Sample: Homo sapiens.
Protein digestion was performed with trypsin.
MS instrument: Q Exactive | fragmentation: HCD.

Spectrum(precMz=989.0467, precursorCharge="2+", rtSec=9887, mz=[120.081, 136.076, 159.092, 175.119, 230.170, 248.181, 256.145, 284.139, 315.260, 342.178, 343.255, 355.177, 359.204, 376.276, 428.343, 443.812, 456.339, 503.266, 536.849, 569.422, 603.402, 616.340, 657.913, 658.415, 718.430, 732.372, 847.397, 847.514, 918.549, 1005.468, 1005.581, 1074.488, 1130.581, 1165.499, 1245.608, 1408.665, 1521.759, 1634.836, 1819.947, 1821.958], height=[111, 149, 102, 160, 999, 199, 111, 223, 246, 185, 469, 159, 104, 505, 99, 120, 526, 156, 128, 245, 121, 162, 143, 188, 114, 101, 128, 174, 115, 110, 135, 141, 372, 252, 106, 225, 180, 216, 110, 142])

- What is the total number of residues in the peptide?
  Residue count: 16.

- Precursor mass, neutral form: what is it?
  Computed: 1976.079 Da. Method: (m/z − 1.00728) × 2.

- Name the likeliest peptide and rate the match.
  {"[TMT6plex]-LLIYDASNLETGVPSR": "99%"}

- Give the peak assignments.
  y1 = 175.119, y3 = 359.204, y6 = 616.340, y11 = 1130.581, y12 = 1245.608, y13 = 1408.665, y14 = 1521.759, y15 = 1634.836, b1 = 343.255, b2 = 456.339, b3 = 569.422, b5 = 847.514, b6 = 918.549, b7 = 1005.581, y3-NH3 = 342.178, a1 = 315.260, a2 = 428.343, Y immonium = 136.076, tag ion = 230.170

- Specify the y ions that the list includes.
  y1, y3, y6, y11, y12, y13, y14 and y15.

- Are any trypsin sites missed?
  None present.

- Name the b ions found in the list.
  b1, b2, b3, b5, b6 and b7.

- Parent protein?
  Immunoglobulin kappa variable 1-33 (IGKV1-33, P01594), residues 68 to 83.